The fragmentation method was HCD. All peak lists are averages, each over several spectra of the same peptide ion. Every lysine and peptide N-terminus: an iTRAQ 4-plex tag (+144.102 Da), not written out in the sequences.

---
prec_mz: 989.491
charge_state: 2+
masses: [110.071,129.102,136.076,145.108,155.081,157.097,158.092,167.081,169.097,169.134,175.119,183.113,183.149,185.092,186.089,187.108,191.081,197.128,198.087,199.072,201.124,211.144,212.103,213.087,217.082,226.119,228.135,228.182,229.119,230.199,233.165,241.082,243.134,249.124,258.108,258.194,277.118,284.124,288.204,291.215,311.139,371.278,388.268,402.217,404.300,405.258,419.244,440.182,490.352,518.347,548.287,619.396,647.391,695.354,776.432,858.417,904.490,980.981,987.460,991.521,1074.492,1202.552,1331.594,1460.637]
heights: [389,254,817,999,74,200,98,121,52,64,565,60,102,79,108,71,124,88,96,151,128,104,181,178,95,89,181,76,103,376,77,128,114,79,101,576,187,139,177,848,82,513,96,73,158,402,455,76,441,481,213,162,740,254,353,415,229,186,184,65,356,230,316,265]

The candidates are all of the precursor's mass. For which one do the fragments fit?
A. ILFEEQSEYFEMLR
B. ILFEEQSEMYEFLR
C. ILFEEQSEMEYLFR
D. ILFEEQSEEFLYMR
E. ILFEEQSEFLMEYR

A, ILFEEQSEYFEMLR.

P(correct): 0.99
Fragment assignments:
whole tag: 145.108
immonium Y: 136.076
b4: 647.391
b1: 258.194
y1: 175.119
b2: 371.278
b3: 518.347
y3: 419.244
a3: 490.352
y6: 858.417
a1: 230.199
y8: 1074.492
b5: 776.432
y10: 1331.594
y11: 1460.637
y5: 695.354
y9: 1202.552
b6: 904.490
y4: 548.287
int FE: 277.118
precursor-NH3 2+: 980.981
y7: 987.460
y2: 288.204
a4: 619.396
int SE-H2O: 199.072
int EQ: 258.108
y1-NH3: 158.092
int SE: 217.082
int YF: 311.139
int FE-CO: 249.124
int EYF: 440.182
y3-NH3: 402.217
b7: 991.521